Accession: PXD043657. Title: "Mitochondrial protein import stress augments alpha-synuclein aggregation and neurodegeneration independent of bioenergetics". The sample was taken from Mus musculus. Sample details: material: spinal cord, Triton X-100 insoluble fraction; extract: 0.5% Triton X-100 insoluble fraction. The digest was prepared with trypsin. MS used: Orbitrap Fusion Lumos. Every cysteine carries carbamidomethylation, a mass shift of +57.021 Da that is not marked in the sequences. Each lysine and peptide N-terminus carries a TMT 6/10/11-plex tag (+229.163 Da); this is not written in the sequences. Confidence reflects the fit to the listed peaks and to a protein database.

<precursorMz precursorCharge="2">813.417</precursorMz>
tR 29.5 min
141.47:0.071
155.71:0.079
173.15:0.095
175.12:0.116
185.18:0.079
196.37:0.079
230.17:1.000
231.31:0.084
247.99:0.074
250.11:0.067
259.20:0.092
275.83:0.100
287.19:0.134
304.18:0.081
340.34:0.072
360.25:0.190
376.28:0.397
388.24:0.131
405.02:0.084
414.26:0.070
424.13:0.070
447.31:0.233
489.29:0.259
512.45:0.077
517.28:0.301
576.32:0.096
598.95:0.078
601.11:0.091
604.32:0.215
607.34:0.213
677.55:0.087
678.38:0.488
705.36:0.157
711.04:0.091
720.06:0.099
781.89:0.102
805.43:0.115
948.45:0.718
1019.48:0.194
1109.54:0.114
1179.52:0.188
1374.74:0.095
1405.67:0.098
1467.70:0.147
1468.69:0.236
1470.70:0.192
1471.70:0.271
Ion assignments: {"tag ion": 230.17, "a1": 259.20, "b1": 287.19, "a2": 360.25, "y1": 376.28, "b2": 388.24, "y2": 447.31, "a3": 489.29, "b3": 517.28, "a4": 576.32, "b4": 604.32, "y3": 607.34, "y4": 678.38, "b5": 705.36, "b7": 948.45, "b8": 1019.48, "y8": 1109.54, "b9": 1179.52}
Top hit: GTESTQDACAK - firm
Formula: C60[13C]8H114N16[15N]2O25S | Calculated monoisotopic mass: 1624.8132 Da | Backbone bonds with an ion: 9 of 10 | Measured neutral mass: 1624.819 Da | Order not fixed by the main ion series: Q6-D7